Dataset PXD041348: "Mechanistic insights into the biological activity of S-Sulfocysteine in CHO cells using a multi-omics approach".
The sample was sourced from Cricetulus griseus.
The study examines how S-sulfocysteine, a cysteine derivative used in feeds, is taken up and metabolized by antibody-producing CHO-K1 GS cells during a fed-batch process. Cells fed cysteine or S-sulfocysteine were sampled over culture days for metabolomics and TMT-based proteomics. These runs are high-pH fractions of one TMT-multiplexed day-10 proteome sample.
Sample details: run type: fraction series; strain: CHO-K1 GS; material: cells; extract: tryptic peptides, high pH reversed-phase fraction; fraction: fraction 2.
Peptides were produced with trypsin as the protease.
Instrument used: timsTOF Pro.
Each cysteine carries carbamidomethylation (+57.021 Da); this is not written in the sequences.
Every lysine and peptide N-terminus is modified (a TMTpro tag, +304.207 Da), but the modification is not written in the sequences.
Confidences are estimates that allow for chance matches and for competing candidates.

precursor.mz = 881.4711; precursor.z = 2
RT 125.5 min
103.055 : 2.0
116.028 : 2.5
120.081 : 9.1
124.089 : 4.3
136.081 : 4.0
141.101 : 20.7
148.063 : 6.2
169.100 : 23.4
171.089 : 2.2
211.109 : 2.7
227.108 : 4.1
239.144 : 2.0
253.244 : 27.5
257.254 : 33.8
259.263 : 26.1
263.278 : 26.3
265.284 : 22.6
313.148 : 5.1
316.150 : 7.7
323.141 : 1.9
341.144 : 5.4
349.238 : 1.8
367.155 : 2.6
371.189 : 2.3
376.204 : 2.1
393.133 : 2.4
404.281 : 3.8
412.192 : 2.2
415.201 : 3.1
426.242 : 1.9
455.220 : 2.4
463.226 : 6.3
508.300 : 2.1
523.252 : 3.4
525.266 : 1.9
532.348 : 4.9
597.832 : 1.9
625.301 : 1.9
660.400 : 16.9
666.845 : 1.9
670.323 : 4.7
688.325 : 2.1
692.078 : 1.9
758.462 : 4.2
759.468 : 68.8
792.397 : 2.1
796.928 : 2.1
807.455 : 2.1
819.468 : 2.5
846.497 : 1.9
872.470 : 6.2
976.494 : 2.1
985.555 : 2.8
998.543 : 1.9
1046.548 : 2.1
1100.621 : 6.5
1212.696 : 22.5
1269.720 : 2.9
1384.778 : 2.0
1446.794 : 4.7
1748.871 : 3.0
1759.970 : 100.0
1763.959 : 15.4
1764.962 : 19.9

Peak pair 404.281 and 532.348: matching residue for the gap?
The gap amounts to 128.067; the matching residue is glutamine (Q) at residue mass 128.059.

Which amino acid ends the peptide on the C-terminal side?
Glutamate (E).

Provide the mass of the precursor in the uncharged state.
1760.928 Da, calculated as (m/z − 1.00728) × 2.

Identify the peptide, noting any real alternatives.
VQQVPENISFPAE
Confidence: 99%

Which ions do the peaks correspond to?
120.081 Imm-F
148.063 y1+
316.150 y3+
341.144 PEN internal
404.281 b1+
463.226 y4+
532.348 b2+
660.400 b3+
759.468 b4+
872.470 precursor-H2O++
985.555 b6+
1212.696 b8+
1446.794 b10+